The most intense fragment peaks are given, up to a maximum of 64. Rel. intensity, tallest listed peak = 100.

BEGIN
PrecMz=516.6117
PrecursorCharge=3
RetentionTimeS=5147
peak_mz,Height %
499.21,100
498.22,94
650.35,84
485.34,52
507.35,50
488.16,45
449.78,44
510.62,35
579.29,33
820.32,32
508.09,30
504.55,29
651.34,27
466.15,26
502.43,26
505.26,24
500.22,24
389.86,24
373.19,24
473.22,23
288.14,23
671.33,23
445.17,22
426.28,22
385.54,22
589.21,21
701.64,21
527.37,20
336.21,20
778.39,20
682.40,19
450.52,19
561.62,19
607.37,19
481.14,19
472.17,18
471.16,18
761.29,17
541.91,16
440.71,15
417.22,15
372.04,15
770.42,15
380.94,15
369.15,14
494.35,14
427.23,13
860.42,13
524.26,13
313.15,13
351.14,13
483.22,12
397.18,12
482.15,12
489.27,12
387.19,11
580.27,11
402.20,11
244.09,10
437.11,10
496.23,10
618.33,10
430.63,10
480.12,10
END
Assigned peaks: b3 313.15 | y3 351.14 | y7²⁺ 389.86 | b4 426.28 | b8²⁺ 449.78 | y4 466.15 | b9²⁺ 485.34 | precursor-H2O³⁺ 510.62 | b5 527.37 | b10²⁺ 541.91 | y5 579.29 | y5 13C 580.27 | y11²⁺ 618.33 | y6 650.35 | y6 13C 651.34 | y12²⁺ 682.40 | b13²⁺ 701.64 | b7 770.42 | y7 778.39
Peptide call: LAQLTGWQAIDGFK
Probability correct: 99%
PTMs: none | Elemental formula: C72H110N18O20 | Calculated mass: 1546.8144 Da | Precursor error: -0.7 ppm | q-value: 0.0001 | Protein match: PTS system glucitol/sorbitol-specific EIIB component (srlE, P56580) | Organism: Escherichia coli | Neutral mass: 1546.813 Da | Stretches of unproven order: L1-A2, G6-W7, G12-F13

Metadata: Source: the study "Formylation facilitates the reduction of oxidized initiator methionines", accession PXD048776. Sample: Escherichia coli. Peptides were generated by digestion with trypsin. Fragmentation used: CID. Fragments were measured at unit resolution, so match them within 0.5 m/z.